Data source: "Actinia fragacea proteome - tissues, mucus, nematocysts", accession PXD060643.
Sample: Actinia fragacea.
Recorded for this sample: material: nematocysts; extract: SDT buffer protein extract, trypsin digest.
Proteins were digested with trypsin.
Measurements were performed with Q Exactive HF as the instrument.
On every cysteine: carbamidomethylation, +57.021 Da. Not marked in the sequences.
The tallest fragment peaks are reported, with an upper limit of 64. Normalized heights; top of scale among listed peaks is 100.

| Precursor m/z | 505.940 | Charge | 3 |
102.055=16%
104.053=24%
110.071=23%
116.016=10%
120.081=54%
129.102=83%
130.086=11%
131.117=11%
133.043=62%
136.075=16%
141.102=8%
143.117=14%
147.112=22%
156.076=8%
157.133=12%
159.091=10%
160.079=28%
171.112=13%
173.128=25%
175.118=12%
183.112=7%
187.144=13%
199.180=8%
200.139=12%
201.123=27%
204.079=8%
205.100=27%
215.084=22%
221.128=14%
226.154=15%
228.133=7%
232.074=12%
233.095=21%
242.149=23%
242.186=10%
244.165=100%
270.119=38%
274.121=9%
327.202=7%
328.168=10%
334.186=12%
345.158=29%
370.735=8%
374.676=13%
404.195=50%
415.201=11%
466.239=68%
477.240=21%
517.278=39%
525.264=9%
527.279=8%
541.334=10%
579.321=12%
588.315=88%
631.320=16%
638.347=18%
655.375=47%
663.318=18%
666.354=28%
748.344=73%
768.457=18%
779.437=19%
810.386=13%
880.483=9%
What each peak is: 147.11 (y1), 244.17 (y2), 404.20 (y3), 517.28 (y4), 588.32 (y5), 748.34 (y6), 374.68 (y6++), 242.19 (b2), 541.33 (b5), 655.38 (b6), 768.46 (b7), 129.10 (y1-H2O), 130.09 (y1-NH3), 226.15 (y2-H2O), 141.10 (b3-H2O++), 638.35 (b6-NH3), 345.16 (internal LCA), 102.06 (immonium E), 133.04 (immonium C(cam))
Ranking:
1. LKGLENLCALCPK (prob. 0.99)
Monoisotopic mass: 1514.7949 Da
Share of listed intensity explained: 48%
Bond coverage: 9 of 12
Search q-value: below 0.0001
Protein: Melanotransferrin-like (LOC116303713, A0A6P8IS45)
Location: 185-197
Residues the ladder does not order: L1-K2, G3-E5